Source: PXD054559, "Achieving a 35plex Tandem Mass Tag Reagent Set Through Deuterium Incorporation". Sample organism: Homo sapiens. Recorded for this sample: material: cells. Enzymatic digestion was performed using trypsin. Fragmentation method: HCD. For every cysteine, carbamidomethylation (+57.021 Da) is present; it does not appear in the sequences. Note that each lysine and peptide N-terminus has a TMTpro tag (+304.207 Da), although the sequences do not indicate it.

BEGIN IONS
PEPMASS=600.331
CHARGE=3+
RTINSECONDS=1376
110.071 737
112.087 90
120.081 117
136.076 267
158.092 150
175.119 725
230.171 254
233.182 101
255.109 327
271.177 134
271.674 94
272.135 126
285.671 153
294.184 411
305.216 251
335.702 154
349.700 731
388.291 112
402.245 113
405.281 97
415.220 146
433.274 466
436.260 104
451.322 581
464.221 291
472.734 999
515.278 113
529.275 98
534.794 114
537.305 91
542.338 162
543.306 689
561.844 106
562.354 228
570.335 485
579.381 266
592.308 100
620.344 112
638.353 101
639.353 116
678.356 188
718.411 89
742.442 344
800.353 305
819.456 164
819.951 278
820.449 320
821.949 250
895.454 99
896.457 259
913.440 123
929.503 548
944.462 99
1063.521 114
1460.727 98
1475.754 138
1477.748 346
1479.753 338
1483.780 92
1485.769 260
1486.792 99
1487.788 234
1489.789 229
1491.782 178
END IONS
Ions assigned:
ion	m/z
y1	451.32
y2	579.38
y3	742.44
b1	433.27
b2	570.34
b2²⁺	285.67
b3²⁺	349.70
b4²⁺	415.22
b5	944.46
b5²⁺	472.73
b6²⁺	529.28
y2-NH3	562.35
b5-NH3²⁺	464.22
a1	405.28
a2	542.34
H immonium	110.07
Y immonium	136.08
tag ion	305.22
Best candidate: QHQMDIYQK
Reliability: 0.99
PTMs: only the fixed ones
Molecular formula: C67[13C]14H129N17[15N]4O22S
Intensity explained: 41%
Bond coverage: 8 of 8
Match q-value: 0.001
Protein's organism: Homo sapiens
Stretches of unproven order: none